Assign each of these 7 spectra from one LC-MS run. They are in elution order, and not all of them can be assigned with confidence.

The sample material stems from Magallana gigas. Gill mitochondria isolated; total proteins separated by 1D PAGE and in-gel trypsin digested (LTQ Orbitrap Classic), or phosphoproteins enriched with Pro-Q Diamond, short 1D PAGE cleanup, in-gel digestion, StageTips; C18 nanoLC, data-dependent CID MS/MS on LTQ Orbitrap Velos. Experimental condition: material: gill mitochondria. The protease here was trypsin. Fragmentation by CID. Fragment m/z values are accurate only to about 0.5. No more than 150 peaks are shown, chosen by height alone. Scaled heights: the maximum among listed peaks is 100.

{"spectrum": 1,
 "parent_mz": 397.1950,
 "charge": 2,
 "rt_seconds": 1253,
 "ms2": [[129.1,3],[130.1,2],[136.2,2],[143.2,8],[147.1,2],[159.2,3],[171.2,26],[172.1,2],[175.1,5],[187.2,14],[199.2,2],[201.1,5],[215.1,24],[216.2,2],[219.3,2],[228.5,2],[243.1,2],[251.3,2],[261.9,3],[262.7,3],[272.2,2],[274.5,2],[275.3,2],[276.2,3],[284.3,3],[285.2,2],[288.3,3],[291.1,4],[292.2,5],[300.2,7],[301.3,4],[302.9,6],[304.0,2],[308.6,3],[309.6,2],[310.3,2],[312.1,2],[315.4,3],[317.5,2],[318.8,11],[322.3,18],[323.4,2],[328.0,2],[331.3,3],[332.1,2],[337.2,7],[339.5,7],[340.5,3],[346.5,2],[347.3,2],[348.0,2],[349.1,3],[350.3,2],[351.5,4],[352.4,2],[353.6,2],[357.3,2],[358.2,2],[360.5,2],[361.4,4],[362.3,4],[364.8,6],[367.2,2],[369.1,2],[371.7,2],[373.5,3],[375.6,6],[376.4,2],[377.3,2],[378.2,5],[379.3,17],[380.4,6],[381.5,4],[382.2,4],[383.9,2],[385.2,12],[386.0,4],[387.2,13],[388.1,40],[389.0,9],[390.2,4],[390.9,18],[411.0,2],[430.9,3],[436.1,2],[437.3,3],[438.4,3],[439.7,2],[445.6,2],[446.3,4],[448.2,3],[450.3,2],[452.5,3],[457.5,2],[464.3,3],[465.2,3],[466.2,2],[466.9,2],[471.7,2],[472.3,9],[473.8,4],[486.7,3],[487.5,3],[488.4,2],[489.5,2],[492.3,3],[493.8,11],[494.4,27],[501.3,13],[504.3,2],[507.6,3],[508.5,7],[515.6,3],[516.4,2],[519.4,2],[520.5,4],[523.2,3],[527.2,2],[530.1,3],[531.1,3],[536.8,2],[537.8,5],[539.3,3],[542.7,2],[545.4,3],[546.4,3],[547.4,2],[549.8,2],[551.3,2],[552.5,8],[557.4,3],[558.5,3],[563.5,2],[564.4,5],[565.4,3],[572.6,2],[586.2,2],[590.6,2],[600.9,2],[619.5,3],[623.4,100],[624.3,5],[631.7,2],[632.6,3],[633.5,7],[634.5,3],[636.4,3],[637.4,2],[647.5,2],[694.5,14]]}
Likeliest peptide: VAEGDFR (95%)
Error: -1.5 ppm
Intensity explained: 33%
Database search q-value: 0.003
Order not fixed by the main ion series: F6-R7
Labelled peaks: 623.4 is y5; 388.1 is prec-H2O²⁺; 494.4 is y4; 171.2 is b2; 322.3 is y2; 694.5 is y6; 472.3 is b5; 143.2 is a2; 624.3 is y5 isotope; 437.3 is y3

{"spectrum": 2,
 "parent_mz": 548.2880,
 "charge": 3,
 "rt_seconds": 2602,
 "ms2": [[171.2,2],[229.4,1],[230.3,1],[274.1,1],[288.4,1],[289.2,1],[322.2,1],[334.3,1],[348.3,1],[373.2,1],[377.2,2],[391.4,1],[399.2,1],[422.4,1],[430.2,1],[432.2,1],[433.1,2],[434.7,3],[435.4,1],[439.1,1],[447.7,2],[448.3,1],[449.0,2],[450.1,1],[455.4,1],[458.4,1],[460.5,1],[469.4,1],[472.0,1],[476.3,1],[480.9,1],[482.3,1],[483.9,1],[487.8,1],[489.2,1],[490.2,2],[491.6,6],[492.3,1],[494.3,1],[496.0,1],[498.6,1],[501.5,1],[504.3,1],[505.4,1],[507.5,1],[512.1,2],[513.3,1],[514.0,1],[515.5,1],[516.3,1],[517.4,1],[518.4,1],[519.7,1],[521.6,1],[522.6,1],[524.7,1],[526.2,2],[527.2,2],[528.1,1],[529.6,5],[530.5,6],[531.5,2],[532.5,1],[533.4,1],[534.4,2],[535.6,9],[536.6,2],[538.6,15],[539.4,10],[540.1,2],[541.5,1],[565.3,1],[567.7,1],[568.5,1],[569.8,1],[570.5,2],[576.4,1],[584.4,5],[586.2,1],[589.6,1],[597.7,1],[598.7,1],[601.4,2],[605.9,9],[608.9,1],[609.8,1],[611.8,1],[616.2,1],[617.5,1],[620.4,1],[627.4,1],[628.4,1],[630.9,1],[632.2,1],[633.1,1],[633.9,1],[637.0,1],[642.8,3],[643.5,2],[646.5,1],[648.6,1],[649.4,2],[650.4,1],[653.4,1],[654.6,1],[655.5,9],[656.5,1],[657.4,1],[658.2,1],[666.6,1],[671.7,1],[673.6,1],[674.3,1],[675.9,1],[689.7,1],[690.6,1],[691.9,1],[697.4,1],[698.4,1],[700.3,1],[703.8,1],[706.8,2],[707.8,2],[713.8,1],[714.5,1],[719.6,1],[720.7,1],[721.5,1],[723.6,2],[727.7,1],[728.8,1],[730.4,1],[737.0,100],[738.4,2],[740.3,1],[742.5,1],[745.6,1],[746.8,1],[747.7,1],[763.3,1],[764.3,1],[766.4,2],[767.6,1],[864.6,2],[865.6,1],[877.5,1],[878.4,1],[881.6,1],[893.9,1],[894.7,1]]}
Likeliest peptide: AVYVALQSLDNNHAK (95%)
Error: -3.2 ppm
Intensity explained: 38%
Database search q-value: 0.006
Order not fixed by the main ion series: A1-V2, L6-K15
Labelled peaks: 737.0 is y13²⁺; 655.5 is y12²⁺; 605.9 is y11²⁺; 491.6 is y13³⁺; 570.5 is y10²⁺

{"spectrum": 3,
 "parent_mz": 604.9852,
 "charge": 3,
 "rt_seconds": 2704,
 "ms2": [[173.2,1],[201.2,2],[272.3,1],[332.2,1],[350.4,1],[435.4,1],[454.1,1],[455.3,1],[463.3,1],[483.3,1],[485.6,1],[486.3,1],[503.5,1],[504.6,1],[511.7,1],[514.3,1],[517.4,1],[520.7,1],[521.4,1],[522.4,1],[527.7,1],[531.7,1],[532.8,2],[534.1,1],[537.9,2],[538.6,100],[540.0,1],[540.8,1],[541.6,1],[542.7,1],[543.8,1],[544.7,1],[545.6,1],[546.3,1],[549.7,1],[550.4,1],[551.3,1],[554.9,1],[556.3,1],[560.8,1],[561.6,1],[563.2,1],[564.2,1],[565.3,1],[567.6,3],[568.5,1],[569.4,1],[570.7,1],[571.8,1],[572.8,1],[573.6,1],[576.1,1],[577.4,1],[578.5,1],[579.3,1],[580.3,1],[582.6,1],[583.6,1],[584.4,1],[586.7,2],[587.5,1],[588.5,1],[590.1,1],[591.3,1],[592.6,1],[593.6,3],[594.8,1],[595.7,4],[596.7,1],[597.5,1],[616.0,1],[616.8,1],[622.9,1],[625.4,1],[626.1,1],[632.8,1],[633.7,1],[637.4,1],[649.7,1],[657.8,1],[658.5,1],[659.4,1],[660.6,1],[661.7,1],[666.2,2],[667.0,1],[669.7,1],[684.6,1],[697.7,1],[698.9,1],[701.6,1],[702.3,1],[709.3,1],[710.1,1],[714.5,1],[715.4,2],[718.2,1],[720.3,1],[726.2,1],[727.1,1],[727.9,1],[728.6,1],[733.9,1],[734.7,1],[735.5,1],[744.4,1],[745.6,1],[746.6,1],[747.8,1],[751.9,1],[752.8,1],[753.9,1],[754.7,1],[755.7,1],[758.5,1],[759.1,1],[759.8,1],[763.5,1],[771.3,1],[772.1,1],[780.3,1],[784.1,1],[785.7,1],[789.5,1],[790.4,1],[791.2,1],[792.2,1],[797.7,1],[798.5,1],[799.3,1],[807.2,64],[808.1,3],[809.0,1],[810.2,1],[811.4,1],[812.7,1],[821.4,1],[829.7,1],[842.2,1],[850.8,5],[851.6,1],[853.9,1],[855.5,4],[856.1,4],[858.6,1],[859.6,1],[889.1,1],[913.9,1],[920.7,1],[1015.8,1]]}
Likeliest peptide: ISPNAGEESVANIDKLR (90%)
Error: -2.2 ppm
Intensity explained: 70%
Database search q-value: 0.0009
Order not fixed by the main ion series: P3-R17
Labelled peaks: 538.6 is y15³⁺; 807.2 is y15²⁺; 850.8 is y16²⁺; 567.6 is y16³⁺; 201.2 is b2

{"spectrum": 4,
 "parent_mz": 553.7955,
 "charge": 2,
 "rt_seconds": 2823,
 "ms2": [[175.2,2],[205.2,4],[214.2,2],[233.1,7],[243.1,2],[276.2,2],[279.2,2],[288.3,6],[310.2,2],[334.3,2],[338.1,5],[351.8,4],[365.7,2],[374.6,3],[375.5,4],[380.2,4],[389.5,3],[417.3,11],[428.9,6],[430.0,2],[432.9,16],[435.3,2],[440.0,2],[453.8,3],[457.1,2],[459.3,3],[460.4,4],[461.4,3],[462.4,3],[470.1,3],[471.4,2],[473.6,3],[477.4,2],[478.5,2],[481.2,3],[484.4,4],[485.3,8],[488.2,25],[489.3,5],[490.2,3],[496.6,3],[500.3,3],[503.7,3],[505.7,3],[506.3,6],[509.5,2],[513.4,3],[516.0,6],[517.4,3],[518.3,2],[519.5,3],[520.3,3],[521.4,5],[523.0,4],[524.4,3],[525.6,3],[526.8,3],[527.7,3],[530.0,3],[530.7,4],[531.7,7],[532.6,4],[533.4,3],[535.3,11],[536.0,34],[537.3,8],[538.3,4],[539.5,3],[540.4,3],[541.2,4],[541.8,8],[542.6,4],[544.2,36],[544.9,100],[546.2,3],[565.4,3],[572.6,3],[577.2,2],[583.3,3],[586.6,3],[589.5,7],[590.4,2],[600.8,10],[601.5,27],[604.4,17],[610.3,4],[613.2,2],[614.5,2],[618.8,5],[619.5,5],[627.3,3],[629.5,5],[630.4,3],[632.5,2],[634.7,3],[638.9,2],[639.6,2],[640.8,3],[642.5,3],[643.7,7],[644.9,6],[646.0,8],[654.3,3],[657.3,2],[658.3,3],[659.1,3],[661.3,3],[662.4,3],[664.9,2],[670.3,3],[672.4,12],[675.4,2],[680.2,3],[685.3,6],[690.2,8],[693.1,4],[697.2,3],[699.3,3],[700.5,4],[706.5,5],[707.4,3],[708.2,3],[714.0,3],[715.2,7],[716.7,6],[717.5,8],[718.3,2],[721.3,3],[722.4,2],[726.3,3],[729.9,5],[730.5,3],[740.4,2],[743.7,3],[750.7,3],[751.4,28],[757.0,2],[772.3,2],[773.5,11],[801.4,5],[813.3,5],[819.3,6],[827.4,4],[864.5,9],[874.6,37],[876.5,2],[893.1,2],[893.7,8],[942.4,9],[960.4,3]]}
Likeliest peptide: TMTTALAELR (99%)
Error: -3.3 ppm
Intensity explained: 27%
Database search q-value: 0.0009
Order not fixed by the main ion series: T1-M2, L6-A7
Labelled peaks: 544.9 is prec-H2O²⁺; 874.6 is y8; 601.5 is y5; 488.2 is y4 or b5-H2O; 672.4 is y6; 773.5 is y7; 417.3 is y3; 506.3 is b5; 288.3 is y2; 175.2 is y1; 435.3 is b4

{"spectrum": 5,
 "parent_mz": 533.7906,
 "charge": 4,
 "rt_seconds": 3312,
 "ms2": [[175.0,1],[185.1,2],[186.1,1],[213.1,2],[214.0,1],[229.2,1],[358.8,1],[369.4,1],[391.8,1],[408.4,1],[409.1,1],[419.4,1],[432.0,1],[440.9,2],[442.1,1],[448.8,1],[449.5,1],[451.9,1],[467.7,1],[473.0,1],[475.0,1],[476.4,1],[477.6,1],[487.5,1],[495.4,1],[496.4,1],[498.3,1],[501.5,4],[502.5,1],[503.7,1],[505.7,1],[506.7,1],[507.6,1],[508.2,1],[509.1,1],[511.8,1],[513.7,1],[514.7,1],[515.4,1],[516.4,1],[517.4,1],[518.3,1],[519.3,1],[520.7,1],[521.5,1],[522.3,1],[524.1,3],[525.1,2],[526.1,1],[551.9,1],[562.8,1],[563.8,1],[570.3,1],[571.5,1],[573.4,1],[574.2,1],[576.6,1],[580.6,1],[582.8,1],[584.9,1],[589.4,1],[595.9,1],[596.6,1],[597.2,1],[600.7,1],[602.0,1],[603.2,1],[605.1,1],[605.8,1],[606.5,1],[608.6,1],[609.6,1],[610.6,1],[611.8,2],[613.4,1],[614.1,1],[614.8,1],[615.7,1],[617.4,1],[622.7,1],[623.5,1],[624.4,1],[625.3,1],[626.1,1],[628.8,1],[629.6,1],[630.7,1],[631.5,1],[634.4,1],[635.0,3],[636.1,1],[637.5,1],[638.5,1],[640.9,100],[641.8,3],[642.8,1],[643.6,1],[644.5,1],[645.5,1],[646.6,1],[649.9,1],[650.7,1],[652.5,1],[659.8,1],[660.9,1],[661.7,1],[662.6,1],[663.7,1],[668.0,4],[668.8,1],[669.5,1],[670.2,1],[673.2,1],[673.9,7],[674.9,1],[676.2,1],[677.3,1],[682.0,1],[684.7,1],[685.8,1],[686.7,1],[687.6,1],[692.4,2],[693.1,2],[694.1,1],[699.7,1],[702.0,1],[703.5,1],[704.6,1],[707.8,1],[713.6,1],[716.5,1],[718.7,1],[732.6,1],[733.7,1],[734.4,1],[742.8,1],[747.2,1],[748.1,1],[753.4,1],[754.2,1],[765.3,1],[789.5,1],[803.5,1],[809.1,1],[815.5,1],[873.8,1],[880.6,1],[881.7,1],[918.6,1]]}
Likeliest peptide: IVSSEDVGKDEASVQSLLKK (90%)
Error: -1.8 ppm
Intensity explained: 60%
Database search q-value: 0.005
Order not fixed by the main ion series: I1-V2, S3-S16, L17-K20
Labelled peaks: 640.9 is y18³⁺; 501.5 is y4; 213.1 is b2; 693.1 is y13-H2O²⁺; 502.5 is y4 isotope

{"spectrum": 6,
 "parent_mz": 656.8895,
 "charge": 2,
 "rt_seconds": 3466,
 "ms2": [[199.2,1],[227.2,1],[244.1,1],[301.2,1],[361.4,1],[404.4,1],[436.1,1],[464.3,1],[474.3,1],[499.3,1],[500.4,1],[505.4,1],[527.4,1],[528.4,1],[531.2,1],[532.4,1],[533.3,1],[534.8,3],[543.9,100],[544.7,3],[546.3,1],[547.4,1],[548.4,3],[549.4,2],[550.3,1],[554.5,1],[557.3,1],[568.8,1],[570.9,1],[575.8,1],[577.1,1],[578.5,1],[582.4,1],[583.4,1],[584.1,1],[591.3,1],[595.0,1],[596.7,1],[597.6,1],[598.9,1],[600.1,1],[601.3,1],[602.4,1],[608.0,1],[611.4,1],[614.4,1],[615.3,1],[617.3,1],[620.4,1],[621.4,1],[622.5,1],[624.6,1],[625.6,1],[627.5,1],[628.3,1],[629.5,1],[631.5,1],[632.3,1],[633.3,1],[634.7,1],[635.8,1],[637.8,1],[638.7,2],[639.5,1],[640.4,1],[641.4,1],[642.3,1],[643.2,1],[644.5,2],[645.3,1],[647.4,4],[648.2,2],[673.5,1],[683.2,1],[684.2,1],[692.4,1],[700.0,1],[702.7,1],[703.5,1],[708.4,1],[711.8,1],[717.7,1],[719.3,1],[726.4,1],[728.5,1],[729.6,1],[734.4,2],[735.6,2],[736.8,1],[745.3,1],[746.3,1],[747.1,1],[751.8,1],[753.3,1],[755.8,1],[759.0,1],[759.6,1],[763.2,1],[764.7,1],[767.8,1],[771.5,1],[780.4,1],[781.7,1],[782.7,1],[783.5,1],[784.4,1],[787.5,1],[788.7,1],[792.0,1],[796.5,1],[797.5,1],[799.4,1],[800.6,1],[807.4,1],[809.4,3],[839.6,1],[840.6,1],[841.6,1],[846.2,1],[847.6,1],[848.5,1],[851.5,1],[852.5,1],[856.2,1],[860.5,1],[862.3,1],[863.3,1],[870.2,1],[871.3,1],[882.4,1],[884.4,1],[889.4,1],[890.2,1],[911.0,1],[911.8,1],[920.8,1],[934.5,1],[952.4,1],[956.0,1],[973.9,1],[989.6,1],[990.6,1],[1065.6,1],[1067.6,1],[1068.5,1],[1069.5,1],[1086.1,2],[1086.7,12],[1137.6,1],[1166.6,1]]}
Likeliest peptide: LIPETGDLILTK (60%) / anything else (40%)
Labelled peaks: 543.9 is y10²⁺; 1086.7 is y10; 534.8 is y10-H2O²⁺

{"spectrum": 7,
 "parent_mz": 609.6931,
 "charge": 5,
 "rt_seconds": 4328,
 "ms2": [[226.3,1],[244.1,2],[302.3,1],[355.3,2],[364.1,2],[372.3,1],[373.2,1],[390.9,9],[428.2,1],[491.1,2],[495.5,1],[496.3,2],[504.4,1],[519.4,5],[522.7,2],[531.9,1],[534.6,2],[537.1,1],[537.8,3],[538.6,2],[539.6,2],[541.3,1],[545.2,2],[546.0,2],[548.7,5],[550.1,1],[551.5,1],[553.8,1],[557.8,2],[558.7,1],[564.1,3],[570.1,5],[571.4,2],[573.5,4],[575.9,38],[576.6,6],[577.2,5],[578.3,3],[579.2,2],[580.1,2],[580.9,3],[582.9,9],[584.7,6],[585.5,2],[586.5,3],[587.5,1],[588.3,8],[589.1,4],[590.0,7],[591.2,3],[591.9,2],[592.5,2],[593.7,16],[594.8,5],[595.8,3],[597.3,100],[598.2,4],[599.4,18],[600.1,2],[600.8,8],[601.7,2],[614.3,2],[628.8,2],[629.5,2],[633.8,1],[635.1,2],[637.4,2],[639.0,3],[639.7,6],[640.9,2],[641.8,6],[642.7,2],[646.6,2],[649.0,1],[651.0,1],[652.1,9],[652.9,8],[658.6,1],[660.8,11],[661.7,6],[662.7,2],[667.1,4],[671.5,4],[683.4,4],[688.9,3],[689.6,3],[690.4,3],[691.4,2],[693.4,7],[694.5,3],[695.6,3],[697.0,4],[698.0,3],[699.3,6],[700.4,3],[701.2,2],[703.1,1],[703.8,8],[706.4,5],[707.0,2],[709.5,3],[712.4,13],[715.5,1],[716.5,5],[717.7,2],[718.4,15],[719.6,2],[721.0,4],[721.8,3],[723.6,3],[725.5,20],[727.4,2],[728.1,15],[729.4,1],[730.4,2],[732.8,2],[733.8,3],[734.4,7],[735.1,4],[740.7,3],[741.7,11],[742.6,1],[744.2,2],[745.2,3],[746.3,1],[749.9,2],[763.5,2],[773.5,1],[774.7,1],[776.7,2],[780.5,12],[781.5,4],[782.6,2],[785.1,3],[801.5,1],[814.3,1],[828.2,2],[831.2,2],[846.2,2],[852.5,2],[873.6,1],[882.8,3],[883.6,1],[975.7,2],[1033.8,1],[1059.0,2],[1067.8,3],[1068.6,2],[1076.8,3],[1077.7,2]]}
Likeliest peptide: M[Oxidation]SEQLLKDEDDDKSIWDSISSSFKPK (99%)
Error: -1.3 ppm
Intensity explained: 19%
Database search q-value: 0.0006
Order not fixed by the main ion series: M1-D11, D12-K13, S14-I19, F23-K26
Labelled peaks: 575.9 is y15³⁺; 718.4 is b6 or b12²⁺; 780.5 is y7; 741.7 is y13²⁺; 660.8 is b11²⁺; 390.9 is y7²⁺; 588.3 is b5-NH3; 693.4 is y6; 519.4 is y4; 781.5 is y7 isotope; 589.1 is b5-NH3 isotope; 694.5 is y6 isotope